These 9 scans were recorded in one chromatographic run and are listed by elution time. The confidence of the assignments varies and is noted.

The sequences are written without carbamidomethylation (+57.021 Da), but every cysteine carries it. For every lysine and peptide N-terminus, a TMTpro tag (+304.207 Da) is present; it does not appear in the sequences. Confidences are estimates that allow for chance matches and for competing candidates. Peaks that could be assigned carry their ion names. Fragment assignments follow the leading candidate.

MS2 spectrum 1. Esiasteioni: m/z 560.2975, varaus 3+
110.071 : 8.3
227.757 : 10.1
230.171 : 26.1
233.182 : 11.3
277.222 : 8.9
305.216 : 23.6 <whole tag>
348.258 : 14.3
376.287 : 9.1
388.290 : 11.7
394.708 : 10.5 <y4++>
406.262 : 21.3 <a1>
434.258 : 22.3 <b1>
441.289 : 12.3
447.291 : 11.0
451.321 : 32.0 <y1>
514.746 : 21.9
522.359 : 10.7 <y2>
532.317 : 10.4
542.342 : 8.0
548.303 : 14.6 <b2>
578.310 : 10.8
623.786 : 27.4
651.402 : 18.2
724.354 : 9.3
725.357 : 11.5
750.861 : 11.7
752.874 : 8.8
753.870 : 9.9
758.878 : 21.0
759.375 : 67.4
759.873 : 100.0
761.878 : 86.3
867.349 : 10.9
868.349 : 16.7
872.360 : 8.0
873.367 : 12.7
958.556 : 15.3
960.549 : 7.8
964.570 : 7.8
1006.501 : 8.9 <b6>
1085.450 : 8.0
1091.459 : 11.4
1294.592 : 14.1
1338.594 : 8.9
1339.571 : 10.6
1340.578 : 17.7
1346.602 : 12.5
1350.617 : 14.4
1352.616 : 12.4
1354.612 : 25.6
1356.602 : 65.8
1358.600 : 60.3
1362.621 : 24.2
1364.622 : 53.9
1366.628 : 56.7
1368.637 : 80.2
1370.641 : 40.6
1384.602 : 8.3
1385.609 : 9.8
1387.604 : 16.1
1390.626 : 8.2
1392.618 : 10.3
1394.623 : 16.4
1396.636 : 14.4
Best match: ENITEDEAK, carrying a sodium ion in place of a proton (+21.982 Da) at an undetermined site, 40% or something unlisted, 60%

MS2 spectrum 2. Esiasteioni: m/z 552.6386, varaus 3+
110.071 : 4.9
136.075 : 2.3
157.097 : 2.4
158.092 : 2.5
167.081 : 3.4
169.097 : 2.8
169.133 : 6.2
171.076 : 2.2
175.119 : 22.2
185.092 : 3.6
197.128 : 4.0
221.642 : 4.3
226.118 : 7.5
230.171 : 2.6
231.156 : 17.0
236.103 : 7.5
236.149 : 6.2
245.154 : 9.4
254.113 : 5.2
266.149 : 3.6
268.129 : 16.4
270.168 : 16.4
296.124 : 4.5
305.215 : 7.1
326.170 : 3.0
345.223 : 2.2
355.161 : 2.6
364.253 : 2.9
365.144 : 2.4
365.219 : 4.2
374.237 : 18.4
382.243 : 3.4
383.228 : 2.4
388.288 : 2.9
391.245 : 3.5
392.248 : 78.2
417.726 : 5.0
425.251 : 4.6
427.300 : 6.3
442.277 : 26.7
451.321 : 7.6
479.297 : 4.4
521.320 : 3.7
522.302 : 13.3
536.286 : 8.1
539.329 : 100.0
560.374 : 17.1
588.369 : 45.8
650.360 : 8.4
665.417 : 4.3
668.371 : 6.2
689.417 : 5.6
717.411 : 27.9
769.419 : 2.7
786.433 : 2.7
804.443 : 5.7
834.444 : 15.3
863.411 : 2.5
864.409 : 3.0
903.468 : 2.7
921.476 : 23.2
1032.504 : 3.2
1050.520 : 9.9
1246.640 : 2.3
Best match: unidentified

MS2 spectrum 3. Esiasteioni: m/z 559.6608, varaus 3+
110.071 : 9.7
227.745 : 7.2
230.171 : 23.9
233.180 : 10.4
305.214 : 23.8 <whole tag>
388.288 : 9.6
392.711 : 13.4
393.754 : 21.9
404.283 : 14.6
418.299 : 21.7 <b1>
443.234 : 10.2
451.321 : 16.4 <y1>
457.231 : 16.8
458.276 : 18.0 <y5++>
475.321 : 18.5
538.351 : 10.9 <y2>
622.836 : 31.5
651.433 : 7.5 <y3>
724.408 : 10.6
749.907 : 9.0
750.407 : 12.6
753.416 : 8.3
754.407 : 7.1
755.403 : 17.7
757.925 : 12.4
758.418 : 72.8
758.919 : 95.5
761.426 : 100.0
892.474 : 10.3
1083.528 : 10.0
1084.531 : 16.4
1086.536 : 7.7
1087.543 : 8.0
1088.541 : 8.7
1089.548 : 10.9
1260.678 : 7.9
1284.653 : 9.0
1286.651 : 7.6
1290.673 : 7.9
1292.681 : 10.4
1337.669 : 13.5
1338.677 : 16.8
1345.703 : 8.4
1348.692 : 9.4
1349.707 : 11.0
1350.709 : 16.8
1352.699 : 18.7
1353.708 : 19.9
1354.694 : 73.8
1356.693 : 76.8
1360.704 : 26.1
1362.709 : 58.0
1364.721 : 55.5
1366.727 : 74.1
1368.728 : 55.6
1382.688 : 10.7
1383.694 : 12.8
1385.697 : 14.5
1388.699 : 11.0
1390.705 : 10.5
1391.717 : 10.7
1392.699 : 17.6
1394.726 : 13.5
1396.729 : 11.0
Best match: LTQDEIISK and a sodium ion in place of a proton (+21.982 Da), position not fixed by the fragments, 40% or something unlisted, 60%

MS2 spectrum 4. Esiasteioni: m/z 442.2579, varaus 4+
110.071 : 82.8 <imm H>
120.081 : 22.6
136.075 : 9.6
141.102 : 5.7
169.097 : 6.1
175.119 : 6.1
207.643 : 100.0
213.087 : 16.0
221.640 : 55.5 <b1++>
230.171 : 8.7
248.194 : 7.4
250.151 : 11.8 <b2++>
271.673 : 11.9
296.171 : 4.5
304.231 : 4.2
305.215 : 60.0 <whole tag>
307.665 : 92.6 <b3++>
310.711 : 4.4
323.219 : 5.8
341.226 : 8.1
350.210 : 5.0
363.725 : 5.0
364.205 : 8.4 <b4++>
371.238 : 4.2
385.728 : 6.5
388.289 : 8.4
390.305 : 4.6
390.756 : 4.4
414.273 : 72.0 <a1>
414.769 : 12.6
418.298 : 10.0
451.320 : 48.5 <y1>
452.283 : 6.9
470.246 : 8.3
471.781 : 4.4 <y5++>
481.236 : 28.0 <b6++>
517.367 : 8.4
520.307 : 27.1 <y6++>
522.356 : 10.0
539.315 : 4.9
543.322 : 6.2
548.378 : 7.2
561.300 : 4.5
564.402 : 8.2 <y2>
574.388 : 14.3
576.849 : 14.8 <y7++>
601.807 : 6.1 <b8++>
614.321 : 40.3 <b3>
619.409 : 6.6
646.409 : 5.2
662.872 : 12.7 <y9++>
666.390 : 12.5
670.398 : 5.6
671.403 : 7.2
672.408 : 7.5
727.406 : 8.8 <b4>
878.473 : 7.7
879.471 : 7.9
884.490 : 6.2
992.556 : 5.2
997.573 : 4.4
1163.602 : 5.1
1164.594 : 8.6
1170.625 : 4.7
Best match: HGDLPDIQIK with a sodium ion in place of a proton (+21.982 Da) (unlocalised), 90%

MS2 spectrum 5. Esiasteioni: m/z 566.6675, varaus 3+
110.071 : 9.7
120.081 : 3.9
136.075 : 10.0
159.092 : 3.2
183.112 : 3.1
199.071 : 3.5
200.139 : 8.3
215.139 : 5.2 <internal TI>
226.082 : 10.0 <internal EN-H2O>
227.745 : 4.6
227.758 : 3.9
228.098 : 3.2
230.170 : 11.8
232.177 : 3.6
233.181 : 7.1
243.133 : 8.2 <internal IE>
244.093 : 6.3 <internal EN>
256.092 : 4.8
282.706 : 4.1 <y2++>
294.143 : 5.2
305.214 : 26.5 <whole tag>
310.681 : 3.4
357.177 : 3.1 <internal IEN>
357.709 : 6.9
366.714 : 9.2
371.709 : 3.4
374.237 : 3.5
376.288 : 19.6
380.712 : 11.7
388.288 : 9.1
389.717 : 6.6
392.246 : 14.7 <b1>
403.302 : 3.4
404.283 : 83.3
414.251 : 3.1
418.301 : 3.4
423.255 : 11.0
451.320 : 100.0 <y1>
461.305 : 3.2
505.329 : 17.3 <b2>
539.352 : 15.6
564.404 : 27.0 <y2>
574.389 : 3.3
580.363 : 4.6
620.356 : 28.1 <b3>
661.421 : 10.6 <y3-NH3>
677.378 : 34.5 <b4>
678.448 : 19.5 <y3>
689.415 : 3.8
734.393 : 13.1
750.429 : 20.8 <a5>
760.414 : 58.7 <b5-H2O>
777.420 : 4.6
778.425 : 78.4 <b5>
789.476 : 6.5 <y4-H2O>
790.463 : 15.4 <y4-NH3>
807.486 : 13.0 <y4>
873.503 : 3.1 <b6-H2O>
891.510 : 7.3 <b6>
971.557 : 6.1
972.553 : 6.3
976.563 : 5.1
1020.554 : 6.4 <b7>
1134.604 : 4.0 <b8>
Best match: SLN(deam)GTIENLK, 99%

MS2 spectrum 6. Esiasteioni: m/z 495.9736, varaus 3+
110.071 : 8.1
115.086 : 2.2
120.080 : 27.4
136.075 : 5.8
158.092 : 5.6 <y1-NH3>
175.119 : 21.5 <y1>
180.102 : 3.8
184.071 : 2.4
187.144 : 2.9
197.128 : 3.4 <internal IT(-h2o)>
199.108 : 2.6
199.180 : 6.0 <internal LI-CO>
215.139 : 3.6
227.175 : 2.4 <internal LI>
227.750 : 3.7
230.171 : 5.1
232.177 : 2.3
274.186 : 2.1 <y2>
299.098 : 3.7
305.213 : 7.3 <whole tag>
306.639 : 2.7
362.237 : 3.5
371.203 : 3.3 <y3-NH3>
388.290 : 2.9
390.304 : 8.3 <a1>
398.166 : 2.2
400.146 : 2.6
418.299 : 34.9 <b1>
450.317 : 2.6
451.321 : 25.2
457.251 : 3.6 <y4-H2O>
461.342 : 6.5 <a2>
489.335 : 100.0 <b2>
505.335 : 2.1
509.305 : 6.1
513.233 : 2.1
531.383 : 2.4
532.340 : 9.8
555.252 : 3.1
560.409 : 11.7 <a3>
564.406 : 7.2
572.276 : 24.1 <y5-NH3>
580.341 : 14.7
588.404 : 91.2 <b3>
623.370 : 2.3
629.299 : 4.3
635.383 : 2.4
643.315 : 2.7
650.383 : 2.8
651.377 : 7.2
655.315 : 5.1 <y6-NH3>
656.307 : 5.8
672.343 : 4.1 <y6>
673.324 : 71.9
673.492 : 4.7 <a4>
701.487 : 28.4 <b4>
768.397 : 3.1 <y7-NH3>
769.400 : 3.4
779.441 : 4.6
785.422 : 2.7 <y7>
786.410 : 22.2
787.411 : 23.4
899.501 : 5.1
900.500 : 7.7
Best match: LAVLIT(-h2o)NSNVR, 75% or LAVLITNS(-h2o)NVR, 15%

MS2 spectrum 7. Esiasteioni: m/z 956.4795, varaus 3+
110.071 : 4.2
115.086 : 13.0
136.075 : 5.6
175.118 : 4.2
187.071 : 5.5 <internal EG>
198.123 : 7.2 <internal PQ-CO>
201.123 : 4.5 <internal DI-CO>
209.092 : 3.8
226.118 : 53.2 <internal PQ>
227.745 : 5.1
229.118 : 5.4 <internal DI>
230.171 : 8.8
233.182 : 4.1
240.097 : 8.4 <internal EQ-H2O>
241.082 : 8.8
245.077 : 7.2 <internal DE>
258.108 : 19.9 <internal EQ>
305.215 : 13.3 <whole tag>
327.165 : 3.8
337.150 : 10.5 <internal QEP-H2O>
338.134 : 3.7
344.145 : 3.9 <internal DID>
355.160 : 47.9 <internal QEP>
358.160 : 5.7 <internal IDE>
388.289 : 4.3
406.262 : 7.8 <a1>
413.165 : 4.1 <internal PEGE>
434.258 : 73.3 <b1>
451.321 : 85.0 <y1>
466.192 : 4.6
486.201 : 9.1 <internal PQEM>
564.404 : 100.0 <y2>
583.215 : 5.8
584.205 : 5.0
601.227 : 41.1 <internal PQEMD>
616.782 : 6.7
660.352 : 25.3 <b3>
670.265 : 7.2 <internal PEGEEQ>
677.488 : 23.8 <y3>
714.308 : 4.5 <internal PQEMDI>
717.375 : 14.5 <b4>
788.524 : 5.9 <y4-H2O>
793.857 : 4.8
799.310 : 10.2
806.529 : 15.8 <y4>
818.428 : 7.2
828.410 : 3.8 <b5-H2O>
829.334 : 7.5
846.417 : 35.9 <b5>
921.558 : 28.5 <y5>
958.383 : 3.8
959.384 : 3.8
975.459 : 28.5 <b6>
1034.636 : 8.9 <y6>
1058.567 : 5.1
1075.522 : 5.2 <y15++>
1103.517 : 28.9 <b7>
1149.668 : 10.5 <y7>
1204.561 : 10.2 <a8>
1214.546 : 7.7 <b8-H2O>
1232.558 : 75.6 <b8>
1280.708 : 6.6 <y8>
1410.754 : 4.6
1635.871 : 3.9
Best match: EPEGEEQEPQEMDIDEILK via the M+1 peak, 98%

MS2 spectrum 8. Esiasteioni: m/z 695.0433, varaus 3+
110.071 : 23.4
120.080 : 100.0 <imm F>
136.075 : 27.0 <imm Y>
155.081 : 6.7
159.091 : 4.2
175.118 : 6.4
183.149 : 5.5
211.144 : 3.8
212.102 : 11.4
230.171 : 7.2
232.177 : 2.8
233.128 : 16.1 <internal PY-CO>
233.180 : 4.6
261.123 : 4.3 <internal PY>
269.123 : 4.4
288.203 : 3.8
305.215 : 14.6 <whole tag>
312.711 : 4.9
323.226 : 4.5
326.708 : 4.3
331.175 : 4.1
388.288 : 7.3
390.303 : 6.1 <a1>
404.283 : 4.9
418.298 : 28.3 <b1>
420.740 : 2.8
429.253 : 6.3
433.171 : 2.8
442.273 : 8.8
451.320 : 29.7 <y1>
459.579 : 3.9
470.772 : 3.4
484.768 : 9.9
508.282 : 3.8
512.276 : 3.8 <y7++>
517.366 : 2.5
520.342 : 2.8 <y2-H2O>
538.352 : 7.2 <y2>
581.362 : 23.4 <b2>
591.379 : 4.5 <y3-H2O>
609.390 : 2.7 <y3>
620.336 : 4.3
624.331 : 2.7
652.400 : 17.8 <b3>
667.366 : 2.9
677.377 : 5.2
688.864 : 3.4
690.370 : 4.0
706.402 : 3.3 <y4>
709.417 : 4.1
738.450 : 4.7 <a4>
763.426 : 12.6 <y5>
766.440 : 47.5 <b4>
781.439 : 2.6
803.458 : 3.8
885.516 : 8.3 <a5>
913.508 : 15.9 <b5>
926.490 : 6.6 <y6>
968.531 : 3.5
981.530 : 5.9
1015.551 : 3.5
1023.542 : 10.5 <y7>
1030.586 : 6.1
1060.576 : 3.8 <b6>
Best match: IYANFFPYGD(-h2o)ASK, 85% or something unlisted, 15%

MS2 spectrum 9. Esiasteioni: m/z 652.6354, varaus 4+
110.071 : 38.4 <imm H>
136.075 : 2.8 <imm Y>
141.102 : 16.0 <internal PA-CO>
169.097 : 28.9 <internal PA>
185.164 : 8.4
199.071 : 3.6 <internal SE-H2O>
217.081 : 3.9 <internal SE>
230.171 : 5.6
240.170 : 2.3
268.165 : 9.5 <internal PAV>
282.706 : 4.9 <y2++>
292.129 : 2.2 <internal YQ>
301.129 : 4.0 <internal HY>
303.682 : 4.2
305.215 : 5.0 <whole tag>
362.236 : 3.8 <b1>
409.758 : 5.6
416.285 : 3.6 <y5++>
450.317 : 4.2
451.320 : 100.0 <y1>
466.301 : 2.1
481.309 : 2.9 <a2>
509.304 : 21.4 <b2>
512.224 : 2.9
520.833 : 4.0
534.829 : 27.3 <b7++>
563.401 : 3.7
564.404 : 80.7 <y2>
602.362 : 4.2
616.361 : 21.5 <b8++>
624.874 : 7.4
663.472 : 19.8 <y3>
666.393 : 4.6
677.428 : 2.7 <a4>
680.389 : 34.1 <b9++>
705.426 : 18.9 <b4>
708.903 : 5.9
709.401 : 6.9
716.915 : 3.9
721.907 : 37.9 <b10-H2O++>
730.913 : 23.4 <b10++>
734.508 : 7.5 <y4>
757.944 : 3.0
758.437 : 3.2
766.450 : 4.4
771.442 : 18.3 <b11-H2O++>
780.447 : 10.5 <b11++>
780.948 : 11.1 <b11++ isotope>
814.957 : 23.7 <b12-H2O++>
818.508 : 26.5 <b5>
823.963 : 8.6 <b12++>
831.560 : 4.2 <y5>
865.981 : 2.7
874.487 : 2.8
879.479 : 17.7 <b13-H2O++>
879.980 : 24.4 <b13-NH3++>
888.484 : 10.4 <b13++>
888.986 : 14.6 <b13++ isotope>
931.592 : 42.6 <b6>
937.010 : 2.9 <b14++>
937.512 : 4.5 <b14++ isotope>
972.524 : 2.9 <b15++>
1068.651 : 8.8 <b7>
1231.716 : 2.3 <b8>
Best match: GFPVLLHYQTVSEPAVIK via the M+1 peak, 99%

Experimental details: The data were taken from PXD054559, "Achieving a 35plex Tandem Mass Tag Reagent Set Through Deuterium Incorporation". The sample was prepared from Homo sapiens. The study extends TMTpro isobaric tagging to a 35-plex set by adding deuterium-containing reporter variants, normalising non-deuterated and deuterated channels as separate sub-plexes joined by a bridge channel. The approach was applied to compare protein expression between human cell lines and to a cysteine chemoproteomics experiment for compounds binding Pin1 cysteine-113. Sample conditions: material: cells. The digesting enzyme was trypsin. Fragmentation technique: HCD.